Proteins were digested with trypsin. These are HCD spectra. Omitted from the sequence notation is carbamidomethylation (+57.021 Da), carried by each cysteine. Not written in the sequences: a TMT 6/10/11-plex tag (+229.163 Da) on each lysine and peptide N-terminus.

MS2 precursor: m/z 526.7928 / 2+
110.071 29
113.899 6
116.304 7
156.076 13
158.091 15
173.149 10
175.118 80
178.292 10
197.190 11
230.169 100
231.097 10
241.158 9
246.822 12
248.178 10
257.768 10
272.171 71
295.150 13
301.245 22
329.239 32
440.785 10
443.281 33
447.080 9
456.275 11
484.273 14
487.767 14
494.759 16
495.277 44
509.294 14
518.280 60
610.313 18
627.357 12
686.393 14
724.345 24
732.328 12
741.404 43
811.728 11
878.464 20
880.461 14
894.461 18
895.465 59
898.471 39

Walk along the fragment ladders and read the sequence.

The precursor has m/z 526.7928 and charge 2+, which gives a neutral mass of 1051.571 Da.

y ions in order from the C-terminus, measured from water plus a proton (19.018):
y1 175.118: +156.100 = R
y ion 610.313: +435.195 = an open gap
y ion 724.345: +114.032 = N
From the final y ion to the whole peptide (MH+): 328.23 = V with the terminal +229.16

b-ion ladder, read starting at the N-terminus, from a single proton (1.007):
b1 329.239: +328.232 = V with the terminal +229.16
b2 443.281: +114.042 = N
b4 627.357: +184.076 = tentatively P + S, order unknown
b5 741.404: +114.047 = N
b6 878.464: +137.060 = H
Spacing between the final b ion and MH+ minus water: 156.10 = R

So far the sequence reads VN[gap 184.076]NHR, with masses in place of the unread parts.

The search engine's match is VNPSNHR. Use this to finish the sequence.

- PS: calculated 184.085, observed 184.076
The whole peptide comes to 1051.573 Da, against 1051.571 measured.

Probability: 0.95
Interpreted peaks: imm. H at 110.071 | y(1)-NH3 at 158.091 | y(1) at 175.118 | tag ion at 230.169 | y(2)-NH3 at 295.150 | a(1) at 301.245 | b(1) at 329.239 | b(2) at 443.281 | precursor-NH3²⁺ at 518.280 | y(5) at 610.313 | b(4) at 627.357 | y(6) at 724.345 | b(5) at 741.404 | b(6) at 878.464